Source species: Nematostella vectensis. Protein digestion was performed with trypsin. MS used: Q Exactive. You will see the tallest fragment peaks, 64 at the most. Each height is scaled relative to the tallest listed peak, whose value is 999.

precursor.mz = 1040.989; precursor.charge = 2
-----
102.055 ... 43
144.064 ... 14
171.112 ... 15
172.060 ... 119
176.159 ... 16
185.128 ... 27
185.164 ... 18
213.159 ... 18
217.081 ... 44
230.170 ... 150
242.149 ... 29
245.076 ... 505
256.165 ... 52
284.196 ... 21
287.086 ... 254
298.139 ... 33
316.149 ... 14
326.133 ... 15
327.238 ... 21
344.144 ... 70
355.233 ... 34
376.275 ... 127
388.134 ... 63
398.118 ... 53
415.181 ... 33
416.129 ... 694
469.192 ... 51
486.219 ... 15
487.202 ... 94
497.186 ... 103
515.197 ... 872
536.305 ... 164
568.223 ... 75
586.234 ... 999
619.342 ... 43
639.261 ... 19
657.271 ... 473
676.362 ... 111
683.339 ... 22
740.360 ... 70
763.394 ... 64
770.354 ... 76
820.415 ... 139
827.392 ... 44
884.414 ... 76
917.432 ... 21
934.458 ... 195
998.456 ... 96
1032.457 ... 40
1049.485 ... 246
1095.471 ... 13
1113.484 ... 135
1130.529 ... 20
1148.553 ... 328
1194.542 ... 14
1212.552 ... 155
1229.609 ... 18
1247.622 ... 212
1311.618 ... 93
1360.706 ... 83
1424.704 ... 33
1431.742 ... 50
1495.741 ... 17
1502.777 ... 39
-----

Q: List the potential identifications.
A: (+42.01)-EDEVAALVVDNGSGM(+15.99)C(+57.02)K(+229.16)
Confidence in the match: very strong, 99%

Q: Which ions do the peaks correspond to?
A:
  102.055 Imm-E
  144.064 a1
  171.112 internal VA
  172.060 b1
  185.128 internal AL
  185.164 internal LV-CO
  213.159 internal LV
  217.081 internal DE-CO
  230.170 whole tag
  242.149 internal VAA
  245.076 internal DE
  256.165 internal AAL
  284.196 internal ALV
  287.086 b2
  326.133 internal DEV-H2O
  344.144 internal DEV
  355.233 internal VAAL
  376.275 y1
  388.134 a3
  398.118 b3-H2O
  415.181 internal DEVA
  416.129 b3
  487.202 a4
  497.186 b4-H2O
  515.197 b4
  536.305 y2
  568.223 b5-H2O
  586.234 b5
  619.342 y3-CH4SO
  639.261 b6-H2O
  657.271 b6
  676.362 y4-CH4SO
  683.339 y3
  740.360 y4
  763.394 y5-CH4SO
  770.354 b7
  820.415 y6-CH4SO
  827.392 y5
  884.414 y6
  934.458 y7-CH4SO
  998.456 y7
  1049.485 y8-CH4SO
  1095.471 y8-H2O
  1113.484 y8
  1148.553 y9-CH4SO
  1194.542 y9-H2O
  1212.552 y9
  1247.622 y10-CH4SO
  1311.618 y10
  1360.706 y11-CH4SO
  1424.704 y11
  1431.742 y12-CH4SO
  1495.741 y12
  1502.777 y13-CH4SO

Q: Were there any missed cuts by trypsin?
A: Missed sites: 0.